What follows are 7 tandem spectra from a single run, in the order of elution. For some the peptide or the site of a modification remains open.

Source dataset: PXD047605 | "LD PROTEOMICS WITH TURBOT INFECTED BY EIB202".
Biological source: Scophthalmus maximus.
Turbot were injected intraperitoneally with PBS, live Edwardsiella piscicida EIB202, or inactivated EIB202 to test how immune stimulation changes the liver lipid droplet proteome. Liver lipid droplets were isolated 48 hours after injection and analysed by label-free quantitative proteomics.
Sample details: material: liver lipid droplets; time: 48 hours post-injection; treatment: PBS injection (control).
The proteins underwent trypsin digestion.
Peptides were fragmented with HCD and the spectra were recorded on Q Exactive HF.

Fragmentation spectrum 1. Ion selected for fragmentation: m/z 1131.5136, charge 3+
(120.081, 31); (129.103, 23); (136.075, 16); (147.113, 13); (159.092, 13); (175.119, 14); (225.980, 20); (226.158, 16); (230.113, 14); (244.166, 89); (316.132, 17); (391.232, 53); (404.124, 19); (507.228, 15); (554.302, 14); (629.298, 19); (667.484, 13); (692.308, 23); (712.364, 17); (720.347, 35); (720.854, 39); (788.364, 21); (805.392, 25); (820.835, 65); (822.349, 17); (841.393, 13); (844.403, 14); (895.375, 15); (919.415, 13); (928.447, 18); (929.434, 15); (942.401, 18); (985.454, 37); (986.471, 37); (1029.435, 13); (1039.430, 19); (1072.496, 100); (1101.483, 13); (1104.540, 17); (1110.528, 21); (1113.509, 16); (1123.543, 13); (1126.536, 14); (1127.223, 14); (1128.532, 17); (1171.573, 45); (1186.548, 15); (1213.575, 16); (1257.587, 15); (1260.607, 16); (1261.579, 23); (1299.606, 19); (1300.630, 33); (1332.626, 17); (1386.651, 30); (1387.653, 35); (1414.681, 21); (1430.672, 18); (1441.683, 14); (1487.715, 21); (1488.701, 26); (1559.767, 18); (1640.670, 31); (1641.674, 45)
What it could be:
1) WETQFIGGN[Deamidated]NLAVC[Carbamidomethyl]NEATSQVSGSESAYFPK (prob. 50%)
2) WETQFIGGNN[Deamidated]LAVC[Carbamidomethyl]NEATSQVSGSESAYFPK (prob. 35%)
Fragment assignments, assuming the first:
(120.081, 31) = imm F; (129.103, 23) = y1-H2O; (136.075, 16) = imm Y; (147.113, 13) = y1; (159.092, 13) = imm W; (175.119, 14) = ?; (225.980, 20) = ?; (226.158, 16) = y2-H2O; (230.113, 14) = TQ internal; (244.166, 89) = y2; (316.132, 17) = b2; (391.232, 53) = y3; (404.124, 19) = C[Carbamidomethyl]NE internal; (507.228, 15) = ?; (554.302, 14) = y4; (629.298, 19) = ?; (667.484, 13) = ?; (692.308, 23) = b5; (712.364, 17) = y6; (720.347, 35) = ?; (720.854, 39) = ?; (788.364, 21) = b6-NH3; (805.392, 25) = b6; (820.835, 65) = ?; (822.349, 17) = ?; (841.393, 13) = y7; (844.403, 14) = y16 2+; (895.375, 15) = ?; (919.415, 13) = b8; (928.447, 18) = y8; (929.434, 15) = ?; (942.401, 18) = ?; (985.454, 37) = y9; (986.471, 37) = ?; (1029.435, 13) = ?; (1039.430, 19) = ?; (1072.496, 100) = y10; (1101.483, 13) = ?; (1104.540, 17) = ?; (1110.528, 21) = ?; (1113.509, 16) = ?; (1123.543, 13) = ?; (1126.536, 14) = ?; (1127.223, 14) = ?; (1128.532, 17) = ?; (1171.573, 45) = y11; (1186.548, 15) = ?; (1213.575, 16) = ?; (1257.587, 15) = ?; (1260.607, 16) = ?; (1261.579, 23) = b11; (1299.606, 19) = y12; (1300.630, 33) = ?; (1332.626, 17) = b12; (1386.651, 30) = y13; (1387.653, 35) = y13 isotope; (1414.681, 21) = b13-NH3; (1430.672, 18) = ?; (1441.683, 14) = ?; (1487.715, 21) = y14; (1488.701, 26) = y28 2+; (1559.767, 18) = ?; (1640.670, 31) = ?; (1641.674, 45) = ?

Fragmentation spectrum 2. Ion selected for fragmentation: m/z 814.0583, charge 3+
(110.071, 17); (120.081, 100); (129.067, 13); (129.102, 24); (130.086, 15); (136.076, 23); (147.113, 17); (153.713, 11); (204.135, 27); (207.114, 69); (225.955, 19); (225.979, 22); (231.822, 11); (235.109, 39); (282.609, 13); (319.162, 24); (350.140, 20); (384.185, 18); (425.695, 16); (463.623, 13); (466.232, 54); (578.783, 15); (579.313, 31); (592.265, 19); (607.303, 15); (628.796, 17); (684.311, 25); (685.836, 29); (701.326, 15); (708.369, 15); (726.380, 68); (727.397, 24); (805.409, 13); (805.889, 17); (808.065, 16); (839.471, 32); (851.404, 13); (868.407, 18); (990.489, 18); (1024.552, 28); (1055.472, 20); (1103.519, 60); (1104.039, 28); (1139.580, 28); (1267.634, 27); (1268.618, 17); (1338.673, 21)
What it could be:
1) FSPN[Deamidated]GNHFVTAGADGQIFIFDGK (prob. 75%)
2) FSPNGN[Deamidated]HFVTAGADGQIFIFDGK (prob. 10%)
Fragment assignments, assuming the first:
(110.071, 17) = imm H; (120.081, 100) = imm F; (129.067, 13) = AG internal; (129.102, 24) = y1-H2O; (130.086, 15) = y1-NH3; (136.076, 23) = ?; (147.113, 17) = y1; (153.713, 11) = ?; (204.135, 27) = y2; (207.114, 69) = a2; (225.955, 19) = ?; (225.979, 22) = ?; (231.822, 11) = ?; (235.109, 39) = b2; (282.609, 13) = ?; (319.162, 24) = y3; (350.140, 20) = ?; (384.185, 18) = ?; (425.695, 16) = ?; (463.623, 13) = ?; (466.232, 54) = y4; (578.783, 15) = ?; (579.313, 31) = y5; (592.265, 19) = ?; (607.303, 15) = ?; (628.796, 17) = ?; (684.311, 25) = ?; (685.836, 29) = ?; (701.326, 15) = ?; (708.369, 15) = y6-H2O; (726.380, 68) = y6; (727.397, 24) = ?; (805.409, 13) = ?; (805.889, 17) = ?; (808.065, 16) = precursor-H2O 3+; (839.471, 32) = y7; (851.404, 13) = ?; (868.407, 18) = ?; (990.489, 18) = ?; (1024.552, 28) = y9; (1055.472, 20) = ?; (1103.519, 60) = y21 2+; (1104.039, 28) = ?; (1139.580, 28) = y10; (1267.634, 27) = y12; (1268.618, 17) = ?; (1338.673, 21) = y13

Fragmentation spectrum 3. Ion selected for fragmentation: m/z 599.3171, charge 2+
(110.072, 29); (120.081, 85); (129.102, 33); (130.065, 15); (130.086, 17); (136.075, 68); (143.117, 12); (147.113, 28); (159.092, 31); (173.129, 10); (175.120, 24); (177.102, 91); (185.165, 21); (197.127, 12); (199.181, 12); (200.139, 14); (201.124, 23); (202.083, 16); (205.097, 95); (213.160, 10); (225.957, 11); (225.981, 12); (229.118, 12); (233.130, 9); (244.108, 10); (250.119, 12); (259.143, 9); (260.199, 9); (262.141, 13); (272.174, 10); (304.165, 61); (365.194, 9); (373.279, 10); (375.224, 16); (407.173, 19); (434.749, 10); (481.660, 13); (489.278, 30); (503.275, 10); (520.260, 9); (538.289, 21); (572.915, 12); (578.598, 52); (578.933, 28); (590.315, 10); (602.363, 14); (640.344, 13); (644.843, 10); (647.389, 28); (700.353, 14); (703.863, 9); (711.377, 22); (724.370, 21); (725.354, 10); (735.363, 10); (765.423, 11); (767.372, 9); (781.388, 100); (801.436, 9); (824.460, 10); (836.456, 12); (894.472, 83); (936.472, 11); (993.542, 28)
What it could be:
1) GFVLGWYLDK (prob. 99%)
Theoretical neutral mass: 1196.6230 Da
From protein: NADH dehydrogenase [ubiquinone] 1 beta subcomplex subunit 1 (NDUFB1, A0A2U9CWK1)
Order taken from the database: G1-F2
Fragment assignments:
(110.072, 29) = ?; (120.081, 85) = imm F; (129.102, 33) = y1-H2O; (130.065, 15) = ?; (130.086, 17) = y1-NH3; (136.075, 68) = imm Y; (143.117, 12) = ?; (147.113, 28) = y1; (159.092, 31) = imm W; (173.129, 10) = ?; (175.120, 24) = ?; (177.102, 91) = a2; (185.165, 21) = VL-CO internal; (197.127, 12) = ?; (199.181, 12) = ?; (200.139, 14) = ?; (201.124, 23) = LD-CO internal; (202.083, 16) = ?; (205.097, 95) = b2; (213.160, 10) = VL internal; (225.957, 11) = ?; (225.981, 12) = ?; (229.118, 12) = LD internal; (233.130, 9) = ?; (244.108, 10) = GW internal; (250.119, 12) = ?; (259.143, 9) = ?; (260.199, 9) = ?; (262.141, 13) = y2; (272.174, 10) = ?; (304.165, 61) = b3; (365.194, 9) = ?; (373.279, 10) = ?; (375.224, 16) = y3; (407.173, 19) = GWY internal; (434.749, 10) = ?; (481.660, 13) = ?; (489.278, 30) = ?; (503.275, 10) = ?; (520.260, 9) = LGWY internal; (538.289, 21) = y4; (572.915, 12) = ?; (578.598, 52) = ?; (578.933, 28) = ?; (590.315, 10) = precursor-H2O 2+; (602.363, 14) = ?; (640.344, 13) = ?; (644.843, 10) = ?; (647.389, 28) = ?; (700.353, 14) = ?; (703.863, 9) = ?; (711.377, 22) = ?; (724.370, 21) = y5; (725.354, 10) = ?; (735.363, 10) = ?; (765.423, 11) = ?; (767.372, 9) = ?; (781.388, 100) = y6; (801.436, 9) = ?; (824.460, 10) = ?; (836.456, 12) = ?; (894.472, 83) = y7; (936.472, 11) = ?; (993.542, 28) = y8

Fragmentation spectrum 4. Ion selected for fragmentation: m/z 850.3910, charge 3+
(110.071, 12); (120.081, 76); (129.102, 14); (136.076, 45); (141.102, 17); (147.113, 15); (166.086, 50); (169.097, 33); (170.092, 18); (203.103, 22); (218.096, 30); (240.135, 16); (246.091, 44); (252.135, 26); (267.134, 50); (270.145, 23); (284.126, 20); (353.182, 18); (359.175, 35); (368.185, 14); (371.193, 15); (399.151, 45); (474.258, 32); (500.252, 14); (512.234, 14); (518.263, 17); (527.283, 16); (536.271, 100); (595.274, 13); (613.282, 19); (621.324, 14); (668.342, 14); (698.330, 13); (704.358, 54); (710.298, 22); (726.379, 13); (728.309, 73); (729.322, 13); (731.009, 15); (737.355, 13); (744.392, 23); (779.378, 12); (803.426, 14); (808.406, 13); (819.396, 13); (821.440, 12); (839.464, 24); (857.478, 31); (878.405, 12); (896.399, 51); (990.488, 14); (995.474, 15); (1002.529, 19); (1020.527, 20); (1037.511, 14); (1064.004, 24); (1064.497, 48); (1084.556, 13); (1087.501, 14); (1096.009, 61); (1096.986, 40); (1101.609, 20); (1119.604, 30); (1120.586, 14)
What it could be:
1) NMIPFDQM[Oxidation]TIEDLNEVFPETK with a sodium ion in place of a proton (+21.982 Da); the site is not settled (prob. 40%)
Fragment assignments:
(110.071, 12) = ?; (120.081, 76) = imm F; (129.102, 14) = y1-H2O; (136.076, 45) = ?; (141.102, 17) = ?; (147.113, 15) = y1; (166.086, 50) = ?; (169.097, 33) = ?; (170.092, 18) = ?; (203.103, 22) = ?; (218.096, 30) = a2; (240.135, 16) = ?; (246.091, 44) = b2; (252.135, 26) = ?; (267.134, 50) = ?; (270.145, 23) = ?; (284.126, 20) = ?; (353.182, 18) = ?; (359.175, 35) = b3; (368.185, 14) = ?; (371.193, 15) = ?; (399.151, 45) = ?; (474.258, 32) = y4; (500.252, 14) = ?; (512.234, 14) = ?; (518.263, 17) = ?; (527.283, 16) = ?; (536.271, 100) = ?; (595.274, 13) = ?; (613.282, 19) = ?; (621.324, 14) = y5; (668.342, 14) = ?; (698.330, 13) = ?; (704.358, 54) = ?; (710.298, 22) = ?; (726.379, 13) = ?; (728.309, 73) = ?; (729.322, 13) = ?; (731.009, 15) = ?; (737.355, 13) = ?; (744.392, 23) = ?; (779.378, 12) = ?; (803.426, 14) = ?; (808.406, 13) = ?; (819.396, 13) = ?; (821.440, 12) = ?; (839.464, 24) = ?; (857.478, 31) = ?; (878.405, 12) = ?; (896.399, 51) = ?; (990.488, 14) = ?; (995.474, 15) = ?; (1002.529, 19) = ?; (1020.527, 20) = ?; (1037.511, 14) = ?; (1064.004, 24) = ?; (1064.497, 48) = ?; (1084.556, 13) = ?; (1087.501, 14) = ?; (1096.009, 61) = ?; (1096.986, 40) = ?; (1101.609, 20) = ?; (1119.604, 30) = ?; (1120.586, 14) = ?

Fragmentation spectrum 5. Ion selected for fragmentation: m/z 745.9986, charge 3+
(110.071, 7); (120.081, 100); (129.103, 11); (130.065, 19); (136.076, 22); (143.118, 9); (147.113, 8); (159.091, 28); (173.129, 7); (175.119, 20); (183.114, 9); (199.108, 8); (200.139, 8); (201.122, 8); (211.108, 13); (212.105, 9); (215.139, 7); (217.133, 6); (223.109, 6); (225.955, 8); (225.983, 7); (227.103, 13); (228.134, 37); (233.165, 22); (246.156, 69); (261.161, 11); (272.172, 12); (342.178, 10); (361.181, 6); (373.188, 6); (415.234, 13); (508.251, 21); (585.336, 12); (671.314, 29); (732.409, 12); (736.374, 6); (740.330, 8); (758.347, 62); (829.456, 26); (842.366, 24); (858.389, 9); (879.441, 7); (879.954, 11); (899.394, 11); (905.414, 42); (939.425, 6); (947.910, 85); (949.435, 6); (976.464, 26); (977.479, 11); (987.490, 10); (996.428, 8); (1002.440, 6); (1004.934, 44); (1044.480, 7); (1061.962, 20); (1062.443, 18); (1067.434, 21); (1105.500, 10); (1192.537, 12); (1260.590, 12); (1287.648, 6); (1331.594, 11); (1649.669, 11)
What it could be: no confident match

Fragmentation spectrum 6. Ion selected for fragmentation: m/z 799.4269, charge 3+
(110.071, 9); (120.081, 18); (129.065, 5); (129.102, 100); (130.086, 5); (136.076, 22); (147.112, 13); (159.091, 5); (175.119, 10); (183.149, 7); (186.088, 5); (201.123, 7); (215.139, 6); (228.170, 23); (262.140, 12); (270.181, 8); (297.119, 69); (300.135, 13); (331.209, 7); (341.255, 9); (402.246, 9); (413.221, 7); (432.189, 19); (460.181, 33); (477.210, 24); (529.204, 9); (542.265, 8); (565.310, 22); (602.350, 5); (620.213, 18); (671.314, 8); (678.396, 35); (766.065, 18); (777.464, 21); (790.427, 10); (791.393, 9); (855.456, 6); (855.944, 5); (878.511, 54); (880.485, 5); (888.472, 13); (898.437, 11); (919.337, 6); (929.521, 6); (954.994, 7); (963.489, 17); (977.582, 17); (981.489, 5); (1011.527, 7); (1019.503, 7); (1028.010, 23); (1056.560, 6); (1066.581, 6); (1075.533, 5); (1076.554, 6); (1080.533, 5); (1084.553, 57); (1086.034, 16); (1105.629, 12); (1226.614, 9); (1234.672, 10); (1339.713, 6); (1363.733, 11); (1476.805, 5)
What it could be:
1) VKIESELQEIC[Carbamidomethyl]HDVLNLLDK via the M+1 peak (prob. 99%)
Theoretical neutral mass: 2394.2465 Da
Order taken from the database: S5-E6, L7-E9, V14-L15, N16-L18
Fragment assignments:
(110.071, 9) = imm H; (120.081, 18) = ?; (129.065, 5) = ?; (129.102, 100) = y1-H2O; (130.086, 5) = y1-NH3; (136.076, 22) = ?; (147.112, 13) = y1; (159.091, 5) = ?; (175.119, 10) = ?; (183.149, 7) = ?; (186.088, 5) = ?; (201.123, 7) = ?; (215.139, 6) = ?; (228.170, 23) = b2; (262.140, 12) = y2; (270.181, 8) = ?; (297.119, 69) = ?; (300.135, 13) = ?; (331.209, 7) = ?; (341.255, 9) = b3; (402.246, 9) = ?; (413.221, 7) = ?; (432.189, 19) = ?; (460.181, 33) = ?; (477.210, 24) = ?; (529.204, 9) = ?; (542.265, 8) = ?; (565.310, 22) = ?; (602.350, 5) = y5; (620.213, 18) = ?; (671.314, 8) = ?; (678.396, 35) = ?; (766.065, 18) = y19 3+; (777.464, 21) = ?; (790.427, 10) = ?; (791.393, 9) = b13 2+; (855.456, 6) = y14 2+; (855.944, 5) = ?; (878.511, 54) = ?; (880.485, 5) = ?; (888.472, 13) = ?; (898.437, 11) = ?; (919.337, 6) = ?; (929.521, 6) = y8; (954.994, 7) = ?; (963.489, 17) = y16 2+; (977.582, 17) = ?; (981.489, 5) = ?; (1011.527, 7) = ?; (1019.503, 7) = y17-NH3 2+; (1028.010, 23) = y17 2+; (1056.560, 6) = b9; (1066.581, 6) = y9; (1075.533, 5) = y18-H2O 2+; (1076.554, 6) = ?; (1080.533, 5) = ?; (1084.553, 57) = y18 2+; (1086.034, 16) = ?; (1105.629, 12) = ?; (1226.614, 9) = y10; (1234.672, 10) = ?; (1339.713, 6) = y11; (1363.733, 11) = ?; (1476.805, 5) = ?

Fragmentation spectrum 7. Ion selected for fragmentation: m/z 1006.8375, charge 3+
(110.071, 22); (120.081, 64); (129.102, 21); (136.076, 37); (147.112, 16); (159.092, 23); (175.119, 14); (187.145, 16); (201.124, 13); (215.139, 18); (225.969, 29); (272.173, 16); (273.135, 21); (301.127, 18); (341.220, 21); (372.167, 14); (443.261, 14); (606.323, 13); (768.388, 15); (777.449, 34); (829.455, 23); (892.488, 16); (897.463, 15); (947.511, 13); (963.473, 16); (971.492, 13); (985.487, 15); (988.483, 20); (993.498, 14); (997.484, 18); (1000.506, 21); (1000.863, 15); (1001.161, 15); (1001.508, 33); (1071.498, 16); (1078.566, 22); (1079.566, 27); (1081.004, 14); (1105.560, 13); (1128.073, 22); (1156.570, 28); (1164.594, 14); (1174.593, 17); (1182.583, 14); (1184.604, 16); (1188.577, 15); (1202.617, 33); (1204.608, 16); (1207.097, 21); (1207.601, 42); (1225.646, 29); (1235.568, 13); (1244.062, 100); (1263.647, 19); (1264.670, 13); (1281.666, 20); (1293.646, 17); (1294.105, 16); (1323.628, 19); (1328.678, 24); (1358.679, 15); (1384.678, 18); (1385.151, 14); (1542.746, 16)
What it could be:
1) VTYELTGPGVDESPLNVFSVDPITGYVK + a sodium ion in place of a proton (+21.982 Da) (site open) (prob. 40%)
Fragment assignments:
(110.071, 22) = ?; (120.081, 64) = imm F; (129.102, 21) = y1-H2O; (136.076, 37) = imm Y; (147.112, 16) = y1; (159.092, 23) = ?; (175.119, 14) = ?; (187.145, 16) = ?; (201.124, 13) = b2; (215.139, 18) = ?; (225.969, 29) = ?; (272.173, 16) = ?; (273.135, 21) = ?; (301.127, 18) = ?; (341.220, 21) = ?; (372.167, 14) = ?; (443.261, 14) = ?; (606.323, 13) = b5; (768.388, 15) = ?; (777.449, 34) = y7; (829.455, 23) = ?; (892.488, 16) = y8; (897.463, 15) = ?; (947.511, 13) = ?; (963.473, 16) = ?; (971.492, 13) = ?; (985.487, 15) = ?; (988.483, 20) = ?; (993.498, 14) = ?; (997.484, 18) = ?; (1000.506, 21) = ?; (1000.863, 15) = ?; (1001.161, 15) = precursor-NH3 3+; (1001.508, 33) = y18 2+; (1071.498, 16) = ?; (1078.566, 22) = y10; (1079.566, 27) = y10 isotope; (1081.004, 14) = ?; (1105.560, 13) = ?; (1128.073, 22) = y21 2+; (1156.570, 28) = y22 2+; (1164.594, 14) = ?; (1174.593, 17) = ?; (1182.583, 14) = ?; (1184.604, 16) = ?; (1188.577, 15) = ?; (1202.617, 33) = ?; (1204.608, 16) = ?; (1207.097, 21) = y23 2+; (1207.601, 42) = y23 2+ isotope; (1225.646, 29) = y11; (1235.568, 13) = ?; (1244.062, 100) = ?; (1263.647, 19) = y24 2+; (1264.670, 13) = ?; (1281.666, 20) = ?; (1293.646, 17) = ?; (1294.105, 16) = ?; (1323.628, 19) = ?; (1328.678, 24) = ?; (1358.679, 15) = ?; (1384.678, 18) = ?; (1385.151, 14) = ?; (1542.746, 16) = ?